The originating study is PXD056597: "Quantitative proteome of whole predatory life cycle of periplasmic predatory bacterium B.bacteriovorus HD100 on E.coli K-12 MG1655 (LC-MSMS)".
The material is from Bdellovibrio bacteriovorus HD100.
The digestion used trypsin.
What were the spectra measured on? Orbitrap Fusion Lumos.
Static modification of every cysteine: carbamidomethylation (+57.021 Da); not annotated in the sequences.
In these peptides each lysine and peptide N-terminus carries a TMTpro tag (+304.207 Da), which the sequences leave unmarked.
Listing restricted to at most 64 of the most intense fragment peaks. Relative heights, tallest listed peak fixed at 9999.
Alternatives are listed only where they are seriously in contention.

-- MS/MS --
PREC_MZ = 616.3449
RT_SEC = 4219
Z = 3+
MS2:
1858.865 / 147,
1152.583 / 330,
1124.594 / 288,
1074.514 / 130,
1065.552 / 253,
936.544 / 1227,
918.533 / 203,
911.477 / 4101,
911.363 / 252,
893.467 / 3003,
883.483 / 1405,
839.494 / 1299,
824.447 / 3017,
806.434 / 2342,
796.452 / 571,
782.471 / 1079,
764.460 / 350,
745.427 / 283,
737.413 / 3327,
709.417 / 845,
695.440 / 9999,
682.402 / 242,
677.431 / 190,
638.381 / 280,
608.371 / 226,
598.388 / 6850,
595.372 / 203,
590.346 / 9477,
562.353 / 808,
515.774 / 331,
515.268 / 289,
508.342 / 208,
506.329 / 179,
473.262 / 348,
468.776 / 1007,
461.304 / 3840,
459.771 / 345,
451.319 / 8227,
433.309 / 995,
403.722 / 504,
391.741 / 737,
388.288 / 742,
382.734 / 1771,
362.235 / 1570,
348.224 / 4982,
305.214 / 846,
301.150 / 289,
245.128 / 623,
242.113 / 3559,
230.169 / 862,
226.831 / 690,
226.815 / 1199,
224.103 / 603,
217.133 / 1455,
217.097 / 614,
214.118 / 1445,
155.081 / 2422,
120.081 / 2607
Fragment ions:
| m/z | ion |
|---|---|
| 451.32 | y1 +K |
| 598.39 | y2 +F |
| 695.44 | y3 +P |
| 348.22 | y3 2+ |
| 782.47 | y4 +S |
| 391.74 | y4 2+ |
| 839.49 | y5 +G |
| 936.54 | y6 +P |
| 468.78 | y6 2+ |
| 362.24 | b1 +G |
| 461.30 | b2 +V |
| 590.35 | b3 +E |
| 737.41 | b4 +F |
| 824.45 | b5 +S |
| 911.48 | b6 +S |
| 1065.55 | b8 +PG |
| 1152.58 | b9 +S |
| 677.43 | y3-H2O |
| 764.46 | y4-H2O |
| 382.73 | y4-H2O 2+ |
| 918.53 | y6-H2O |
| 459.77 | y6-H2O 2+ |
| 806.43 | b5-H2O |
| 893.47 | b6-H2O |
| 433.31 | a2 |
| 562.35 | a3 |
| 709.42 | a4 |
| 796.45 | a5 |
| 883.48 | a6 |
| 1124.59 | a9 |
| 155.08 | int. PG |
| 217.13 | int. PF-CO |
| 224.10 | int. SPG-H2O |
| 242.11 | int. SPG |
| 245.13 | int. PF |
| 120.08 | imm. F |
| 305.21 | intact tag |
Candidate: GVEFSSPGSPFK 99%
Mods: only the fixed ones | Molecular formula: C73[13C]14H133N15[15N]4O24 | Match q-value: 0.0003 | From protein: Lipoprotein (Bd3410, Q6MHX4) | Species: Bdellovibrio bacteriovorus | Precursor neutral mass: 1846.013 Da | Stretches of unproven order: none